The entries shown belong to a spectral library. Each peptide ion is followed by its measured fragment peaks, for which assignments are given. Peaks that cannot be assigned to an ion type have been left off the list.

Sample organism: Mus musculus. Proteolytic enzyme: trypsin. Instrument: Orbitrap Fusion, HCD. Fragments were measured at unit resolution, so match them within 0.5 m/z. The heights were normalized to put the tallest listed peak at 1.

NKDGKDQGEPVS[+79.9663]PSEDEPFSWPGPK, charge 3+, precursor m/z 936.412
129.10 0.07 (y1-H2O)
159.07 0.02 (imm W)
243.15 0.05 (b2)
244.19 0.05 (y2)
301.20 0.04 (y3)
358.18 0.06 (b3)
398.27 0.30 (y4)
399.25 0.06 (y4 iso1)
486.76 0.03 (b9²⁺)
543.32 0.03 (b5)
619.28 0.06 (b12-H3PO4²⁺)
658.37 0.04 (b6)
667.93 0.04 (b13-H3PO4²⁺)
671.33 0.05 (y6)
736.81 0.11 (y13²⁺)
771.58 0.18 (y14-H3PO4²⁺ or b21-H3PO4³⁺)
833.48 0.06 (b16-H3PO4²⁺)
869.67 0.42 (y16-H3PO4²⁺ or y15²⁺)
898.17 0.36 (b17-H3PO4²⁺)
904.10 1.00 (precursor-H3PO4³⁺)
915.50 0.31 (y8)
918.67 0.28 (y16²⁺)
972.44 0.35 (b9)
1044.53 0.10 (y9)
1045.54 0.08 (y9 iso1)
1156.73 0.05 (b21-H3PO4²⁺)
1159.56 0.11 (y10)
1160.57 0.07 (y10 iso1)
1168.56 0.07 (b11)
1169.61 0.04 (b11 iso1)
1225.75 0.05 (y22²⁺)
1234.32 0.10 (y23-H3PO4²⁺)
1237.61 0.08 (b12-H3PO4)
1238.57 0.06 (b12-H3PO4 iso1)
1288.65 0.06 (y11)
1375.61 0.04 (y12)
1376.65 0.03 (y12 iso1)
1472.69 0.03 (y13)
1473.68 0.03 (y13 iso1)
Estimated confidence: confident, 99%